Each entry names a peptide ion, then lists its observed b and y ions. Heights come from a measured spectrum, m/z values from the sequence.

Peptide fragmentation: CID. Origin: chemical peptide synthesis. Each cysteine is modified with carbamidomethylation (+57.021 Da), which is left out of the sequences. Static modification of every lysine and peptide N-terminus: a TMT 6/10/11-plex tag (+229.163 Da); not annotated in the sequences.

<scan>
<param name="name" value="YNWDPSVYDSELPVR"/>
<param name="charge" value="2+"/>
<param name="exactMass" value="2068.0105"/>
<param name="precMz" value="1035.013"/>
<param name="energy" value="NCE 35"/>
<moz>1698.785 1676.792 1585.701 1562.749 1456.658 1376.669 1369.626 1261.642 1254.599 1164.589 1091.536 1077.557 992.468 978.489 815.426 808.383 700.399 693.356 507.276 484.324 393.234 371.240</moz>
<intensity>30 30 50 20 10 40 150 949 20 10 40 10 10 40 20 999 270 50 50 110 40 20</intensity>
<assignment>"b12+" "y14+" "b11+" "y13+" "b10+" "y12+" "b9+" "y11+" "b8+" "y10+" "b7+" "y9+" "b6+" "y8+" "y7+" "b4+" "y6+" "b3+" "b2+" "y4+" "b1+" "y3+"</assignment>
</scan>

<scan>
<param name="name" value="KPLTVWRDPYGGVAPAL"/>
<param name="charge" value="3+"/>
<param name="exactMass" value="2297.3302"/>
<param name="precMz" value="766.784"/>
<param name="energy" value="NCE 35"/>
<moz>1084.125 1000.080 964.562 915.027 886.517 858.006 844.456 751.394 747.404 727.948 700.870 684.481 670.434 651.336 587.428 584.340 371.229 300.192</moz>
<intensity>40 999 270 60 20 20 20 20 10 90 100 40 10 10 30 10 20 60</intensity>
<assignment>"b16++" "b14++" "b13++" "b12++" "b11++" "b10++" "y9+" "y14++" "y8+" "b8++" "y13++" "b2+" "b7++" "y12++" "b1+" "y7+" "y4+" "y3+"</assignment>
</scan>

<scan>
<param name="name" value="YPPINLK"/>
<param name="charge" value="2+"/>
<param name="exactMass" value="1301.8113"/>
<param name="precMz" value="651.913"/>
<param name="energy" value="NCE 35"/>
<moz>927.550 910.592 814.466 813.540 716.487 700.423 603.403 490.286 489.360 455.800 393.234 376.276</moz>
<intensity>20 939 80 110 40 30 130 40 50 999 509 80</intensity>
<assignment>"b6+" "y6+" "b5+" "y5+" "y4+" "b4+" "y3+" "b2+" "y2+" "y6++" "b1+" "y1+"</assignment>
</scan>

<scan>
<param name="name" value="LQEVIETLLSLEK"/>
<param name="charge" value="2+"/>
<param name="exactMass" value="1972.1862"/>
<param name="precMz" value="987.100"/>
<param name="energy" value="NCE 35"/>
<moz>1630.946 1597.925 1502.888 1468.882 1373.845 1355.798 1274.777 1268.766 1161.693 1155.682 1042.598 1032.650 941.551 931.603 818.518 812.508 705.434 699.424 687.426 618.402 600.355 505.318 471.313 376.276 343.254</moz>
<intensity>350 310 270 10 500 240 849 699 749 390 480 699 809 410 779 719 999 989 70 340 989 360 350 440 220</intensity>
<assignment>"y12+" "b12+" "y11+" "b11+" "y10+" "b10+" "y9+" "b9+" "y8+" "b8+" "b7+" "y7+" "b6+" "y6+" "y5+" "b5+" "y4+" "b4+" "y10++" "y3+" "b3+" "y2+" "b2+" "y1+" "b1+"</assignment>
</scan>

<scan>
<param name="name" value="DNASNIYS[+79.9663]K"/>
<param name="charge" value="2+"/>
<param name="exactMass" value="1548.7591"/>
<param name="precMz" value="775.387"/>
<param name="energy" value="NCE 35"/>
<moz>1205.577 1174.498 1091.534 1020.496 1007.500 933.464 844.436 819.422 731.352 706.337 617.309 546.270 543.274 530.277 467.236 459.240 376.276 345.197</moz>
<intensity>100 20 30 50 80 40 140 40 230 80 120 180 70 90 10 70 999 180</intensity>
<assignment>"y8+" "b8+" "y7+" "y6+" "b7+" "y5+" "b6+" "y4+" "b5+" "y3+" "b4+" "y7++" "y2+" "b3+" "y5++" "b2+" "y1+" "b1+"</assignment>
</scan>